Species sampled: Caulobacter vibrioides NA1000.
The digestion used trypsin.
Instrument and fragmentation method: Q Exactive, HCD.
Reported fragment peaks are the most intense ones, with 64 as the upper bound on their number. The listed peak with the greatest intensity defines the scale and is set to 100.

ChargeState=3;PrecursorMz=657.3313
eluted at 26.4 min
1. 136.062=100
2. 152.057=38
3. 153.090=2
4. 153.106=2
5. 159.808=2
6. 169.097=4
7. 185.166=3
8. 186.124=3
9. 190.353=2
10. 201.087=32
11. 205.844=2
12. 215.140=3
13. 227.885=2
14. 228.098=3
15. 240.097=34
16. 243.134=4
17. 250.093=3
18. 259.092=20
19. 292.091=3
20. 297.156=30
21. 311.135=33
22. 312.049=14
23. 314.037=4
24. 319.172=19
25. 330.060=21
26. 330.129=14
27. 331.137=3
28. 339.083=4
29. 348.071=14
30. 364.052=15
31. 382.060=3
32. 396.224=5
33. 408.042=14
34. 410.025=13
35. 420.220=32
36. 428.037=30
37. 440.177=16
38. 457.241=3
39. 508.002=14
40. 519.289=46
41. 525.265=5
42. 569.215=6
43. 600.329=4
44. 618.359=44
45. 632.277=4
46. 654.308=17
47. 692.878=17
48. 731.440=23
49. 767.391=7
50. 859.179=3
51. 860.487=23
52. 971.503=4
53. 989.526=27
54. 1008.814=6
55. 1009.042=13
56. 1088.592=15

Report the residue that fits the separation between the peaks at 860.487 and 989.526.
Spacing 129.039 -> glutamate (E), residue mass 129.043.

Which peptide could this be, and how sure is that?
1. QQAEEPAQVEEIVVTGSR 99%

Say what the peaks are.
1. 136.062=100 n/a
2. 152.057=38 n/a
3. 153.090=2 n/a
4. 153.106=2 n/a
5. 159.808=2 n/a
6. 169.097=4 PA internal
7. 185.166=3 n/a
8. 186.124=3 n/a
9. 190.353=2 n/a
10. 201.087=32 AE internal
11. 205.844=2 n/a
12. 215.140=3 EI-CO internal
13. 227.885=2 n/a
14. 228.098=3 n/a
15. 240.097=34 b2-NH3
16. 243.134=4 EI internal
17. 250.093=3 n/a
18. 259.092=20 EE internal
19. 292.091=3 n/a
20. 297.156=30 PAQ internal
21. 311.135=33 b3-NH3
22. 312.049=14 n/a
23. 314.037=4 n/a
24. 319.172=19 y3
25. 330.060=21 n/a
26. 330.129=14 AEE internal
27. 331.137=3 n/a
28. 339.083=4 n/a
29. 348.071=14 n/a
30. 364.052=15 n/a
31. 382.060=3 n/a
32. 396.224=5 PAQV internal
33. 408.042=14 n/a
34. 410.025=13 n/a
35. 420.220=32 y4
36. 428.037=30 n/a
37. 440.177=16 b4-NH3
38. 457.241=3 n/a
39. 508.002=14 n/a
40. 519.289=46 y5
41. 525.265=5 PAQVE internal
42. 569.215=6 b5-NH3
43. 600.329=4 n/a
44. 618.359=44 y6
45. 632.277=4 n/a
46. 654.308=17 PAQVEE internal
47. 692.878=17 y13²⁺
48. 731.440=23 y7
49. 767.391=7 n/a
50. 859.179=3 n/a
51. 860.487=23 y8
52. 971.503=4 n/a
53. 989.526=27 y9
54. 1008.814=6 n/a
55. 1009.042=13 n/a
56. 1088.592=15 y10